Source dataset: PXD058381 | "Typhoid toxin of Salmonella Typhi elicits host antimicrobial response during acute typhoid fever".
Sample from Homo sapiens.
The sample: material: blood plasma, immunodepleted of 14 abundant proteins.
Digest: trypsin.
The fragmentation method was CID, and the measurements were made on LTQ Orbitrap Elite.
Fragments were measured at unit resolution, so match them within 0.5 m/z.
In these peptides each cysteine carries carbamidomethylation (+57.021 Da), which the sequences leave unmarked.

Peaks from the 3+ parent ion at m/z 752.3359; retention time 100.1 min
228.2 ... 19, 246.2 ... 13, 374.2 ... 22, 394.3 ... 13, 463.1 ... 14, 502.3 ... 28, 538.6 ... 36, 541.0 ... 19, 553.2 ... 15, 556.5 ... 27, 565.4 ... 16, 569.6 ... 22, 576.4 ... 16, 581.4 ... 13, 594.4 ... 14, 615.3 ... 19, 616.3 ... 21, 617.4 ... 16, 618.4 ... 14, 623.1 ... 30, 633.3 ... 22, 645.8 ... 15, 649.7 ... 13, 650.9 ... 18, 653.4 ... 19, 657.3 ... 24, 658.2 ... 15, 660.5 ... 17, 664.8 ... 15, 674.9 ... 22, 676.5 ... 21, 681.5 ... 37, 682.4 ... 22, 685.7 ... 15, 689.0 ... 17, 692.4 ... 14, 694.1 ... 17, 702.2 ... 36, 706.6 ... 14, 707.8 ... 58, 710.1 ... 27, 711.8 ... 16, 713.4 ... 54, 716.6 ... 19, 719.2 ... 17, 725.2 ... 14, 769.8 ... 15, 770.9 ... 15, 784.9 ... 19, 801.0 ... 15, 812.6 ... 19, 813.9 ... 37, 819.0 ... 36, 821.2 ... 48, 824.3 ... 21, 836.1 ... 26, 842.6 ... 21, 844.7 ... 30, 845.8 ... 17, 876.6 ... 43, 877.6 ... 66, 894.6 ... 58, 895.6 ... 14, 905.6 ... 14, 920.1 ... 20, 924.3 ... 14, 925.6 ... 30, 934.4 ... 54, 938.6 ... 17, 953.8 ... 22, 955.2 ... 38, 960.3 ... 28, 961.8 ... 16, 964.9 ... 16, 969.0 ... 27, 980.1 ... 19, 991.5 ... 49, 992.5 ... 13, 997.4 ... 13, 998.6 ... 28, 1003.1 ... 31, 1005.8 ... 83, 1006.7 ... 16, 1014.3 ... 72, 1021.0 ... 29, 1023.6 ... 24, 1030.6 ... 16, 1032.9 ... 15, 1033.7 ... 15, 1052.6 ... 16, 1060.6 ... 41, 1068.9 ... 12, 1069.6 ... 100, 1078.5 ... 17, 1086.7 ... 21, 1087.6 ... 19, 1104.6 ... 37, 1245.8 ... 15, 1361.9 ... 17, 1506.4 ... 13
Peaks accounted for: 246.2: y2 +QV, 894.6: y8, 1023.6: y9 +E, 374.2: b4, 502.3: b5 +Q, 615.3: b6 +L, 844.7: b8 +ND, 991.5: b9 +F, 1104.6: b10 +L, 553.2: b10^2, 1361.9: b12 +QE, 681.5: b12^2, 925.6: b17^2, 1005.8: b18^2 +C, 1069.6: b19^2 +Q, 228.2: y2-18, 1060.6: b19-18^2, 845.8: b8 13C, 895.6: y8 13C, 992.5: b9 13C
Possible sequences:
- AACAQLNDFLQEYGT[-18.0106]QGCQV | likely
Measured neutral mass: 2253.986 Da